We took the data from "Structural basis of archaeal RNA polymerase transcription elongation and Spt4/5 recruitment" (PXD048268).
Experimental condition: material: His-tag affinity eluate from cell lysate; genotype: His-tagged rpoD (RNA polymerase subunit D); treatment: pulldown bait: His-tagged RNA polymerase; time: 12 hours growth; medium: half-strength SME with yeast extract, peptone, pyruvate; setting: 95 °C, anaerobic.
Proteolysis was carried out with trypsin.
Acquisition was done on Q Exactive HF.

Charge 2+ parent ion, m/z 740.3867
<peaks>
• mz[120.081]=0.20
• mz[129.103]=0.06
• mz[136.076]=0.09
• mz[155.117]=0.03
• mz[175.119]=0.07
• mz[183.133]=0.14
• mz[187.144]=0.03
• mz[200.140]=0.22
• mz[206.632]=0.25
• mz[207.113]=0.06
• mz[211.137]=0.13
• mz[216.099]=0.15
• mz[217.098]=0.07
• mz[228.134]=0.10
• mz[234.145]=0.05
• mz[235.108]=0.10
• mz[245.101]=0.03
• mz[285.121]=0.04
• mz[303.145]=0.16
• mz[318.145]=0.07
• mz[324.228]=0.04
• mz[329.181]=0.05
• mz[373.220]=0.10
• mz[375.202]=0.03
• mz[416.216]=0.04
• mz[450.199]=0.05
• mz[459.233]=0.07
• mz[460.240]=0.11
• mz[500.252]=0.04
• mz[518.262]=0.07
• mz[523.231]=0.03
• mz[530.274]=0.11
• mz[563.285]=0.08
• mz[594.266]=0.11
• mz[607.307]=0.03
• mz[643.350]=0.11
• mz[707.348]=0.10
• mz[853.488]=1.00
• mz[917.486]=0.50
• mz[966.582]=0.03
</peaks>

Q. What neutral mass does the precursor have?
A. Neutral mass: 1478.759 Da; formula: (m/z − 1.00728) × 2.

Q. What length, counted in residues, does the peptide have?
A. Residue count: 14.

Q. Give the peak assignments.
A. 175.119 [y1]; 523.231 [y5]; 594.266 [y6]; 707.348 [y7]; 917.486 [y9]; 235.108 [b2]; 450.199 [b4]; 563.285 [b5]; 459.233 [y5-CH4SO]; 643.350 [y7-CH4SO]; 853.488 [y9-CH4SO]; 217.098 [b2-H2O]; 318.145 [b3-H2O]; 207.113 [a2]; 216.099 [int(ASG)]; 324.228 [int(LPI)]; 329.181 [int(TNL)]; 416.216 [int(STNL)]; 120.081 [immonium F]

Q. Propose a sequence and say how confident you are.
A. FSTNLPIIASGGM[Oxidation]R
Confidence: confident, 99%

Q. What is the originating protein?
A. Isopentenyl-diphosphate delta-isomerase (fni, Q8U2H9), residues 268 to 281; the same sequence is also encoded elsewhere (other genes: 1).

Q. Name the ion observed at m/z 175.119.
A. m/z 175.119 corresponds to y1, i.e. the last residue (R), charge 1+.

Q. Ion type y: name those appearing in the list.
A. y1, y5, y6, y7 and y9.